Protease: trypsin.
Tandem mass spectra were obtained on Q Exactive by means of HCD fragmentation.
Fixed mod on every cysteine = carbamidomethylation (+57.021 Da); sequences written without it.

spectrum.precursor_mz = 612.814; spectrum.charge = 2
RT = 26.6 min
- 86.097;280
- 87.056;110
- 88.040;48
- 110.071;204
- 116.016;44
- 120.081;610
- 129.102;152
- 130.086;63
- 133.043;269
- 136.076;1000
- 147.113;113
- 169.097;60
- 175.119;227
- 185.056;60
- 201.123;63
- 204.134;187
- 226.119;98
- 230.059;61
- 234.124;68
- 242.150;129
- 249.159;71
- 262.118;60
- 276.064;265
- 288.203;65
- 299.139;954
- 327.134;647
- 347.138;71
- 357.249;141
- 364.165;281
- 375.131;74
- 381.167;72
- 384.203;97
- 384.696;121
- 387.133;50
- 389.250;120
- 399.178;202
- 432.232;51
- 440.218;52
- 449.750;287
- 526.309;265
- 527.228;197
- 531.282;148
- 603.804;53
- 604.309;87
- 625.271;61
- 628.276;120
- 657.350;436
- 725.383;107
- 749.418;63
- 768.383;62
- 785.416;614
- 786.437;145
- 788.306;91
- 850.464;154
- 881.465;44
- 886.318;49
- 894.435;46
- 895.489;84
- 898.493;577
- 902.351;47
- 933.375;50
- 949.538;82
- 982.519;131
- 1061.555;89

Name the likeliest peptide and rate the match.
* YYIQMHTIR [99%]

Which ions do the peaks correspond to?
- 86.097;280 immonium L/I
- 87.056;110 none
- 88.040;48 none
- 110.071;204 immonium H
- 116.016;44 none
- 120.081;610 none
- 129.102;152 none
- 130.086;63 none
- 133.043;269 none
- 136.076;1000 immonium Y
- 147.113;113 none
- 169.097;60 none
- 175.119;227 y1
- 185.056;60 none
- 201.123;63 none
- 204.134;187 none
- 226.119;98 none
- 230.059;61 none
- 234.124;68 none
- 242.150;129 internal IQ
- 249.159;71 none
- 262.118;60 none
- 276.064;265 none
- 288.203;65 y2
- 299.139;954 a2
- 327.134;647 b2
- 347.138;71 none
- 357.249;141 none
- 364.165;281 none
- 375.131;74 none
- 381.167;72 none
- 384.203;97 y6-H2O++
- 384.696;121 y6-NH3++
- 387.133;50 none
- 389.250;120 y3
- 399.178;202 none
- 432.232;51 none
- 440.218;52 b3
- 449.750;287 y7++
- 526.309;265 y4
- 527.228;197 none
- 531.282;148 y8++
- 603.804;53 prec-H2O++
- 604.309;87 none
- 625.271;61 none
- 628.276;120 none
- 657.350;436 y5
- 725.383;107 none
- 749.418;63 none
- 768.383;62 y6-NH3
- 785.416;614 none
- 786.437;145 none
- 788.306;91 none
- 850.464;154 none
- 881.465;44 y7-NH3
- 886.318;49 none
- 894.435;46 none
- 895.489;84 none
- 898.493;577 y7
- 902.351;47 none
- 933.375;50 none
- 949.538;82 none
- 982.519;131 none
- 1061.555;89 y8